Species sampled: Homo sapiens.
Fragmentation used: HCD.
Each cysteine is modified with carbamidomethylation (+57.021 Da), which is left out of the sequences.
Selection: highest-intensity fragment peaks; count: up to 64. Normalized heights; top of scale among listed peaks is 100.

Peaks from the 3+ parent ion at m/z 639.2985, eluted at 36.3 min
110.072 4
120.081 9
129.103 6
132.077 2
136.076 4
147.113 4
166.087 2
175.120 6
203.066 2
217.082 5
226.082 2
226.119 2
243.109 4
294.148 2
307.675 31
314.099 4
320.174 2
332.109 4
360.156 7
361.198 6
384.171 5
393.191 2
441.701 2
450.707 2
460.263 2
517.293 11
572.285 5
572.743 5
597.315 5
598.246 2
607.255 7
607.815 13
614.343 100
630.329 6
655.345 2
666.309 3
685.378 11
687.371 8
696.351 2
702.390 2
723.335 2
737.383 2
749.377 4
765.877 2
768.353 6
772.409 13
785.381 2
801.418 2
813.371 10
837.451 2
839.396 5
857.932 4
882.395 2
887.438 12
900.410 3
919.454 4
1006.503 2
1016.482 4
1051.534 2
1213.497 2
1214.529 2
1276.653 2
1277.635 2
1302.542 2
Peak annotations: {"y5": 614.343, "y5²⁺": 307.675, "y7": 772.409, "y8": 887.438, "y4": 517.293, "y6": 685.378, "b8": 813.371, "imm. F": 120.081, "b12-H2O²⁺": 607.255, "y2": 361.198, "y1": 175.120, "b11²⁺": 572.743, "internal SE": 217.082, "y5-NH3": 597.315, "b3": 384.171, "internal SED": 332.109, "b8-CH4SO": 749.377, "imm. H": 110.072, "internal SED-H2O": 314.099, "y9": 1016.482, "b7": 666.309, "b9": 900.410, "a8": 785.381, "b9²⁺": 450.707, "b13": 1302.542, "internal PAG": 226.119, "b9-H2O": 882.395, "y3": 460.263, "b9-H2O²⁺": 441.701, "b3-CH4SO": 320.174, "b12-H2O": 1213.497, "internal DS": 203.066}
First choice: VM[Oxidation]HPAGGFSEDSAPGVWR, probability 0.99
Mods: oxidation on M2; Calculated mass: 1914.8683 Da; Explained intensity: 71%; Cleavages seen: 12 of 17; Species: Homo sapiens; Measured neutral mass: 1914.874 Da; Order not fixed by the main ion series: V1-H3, P4-G7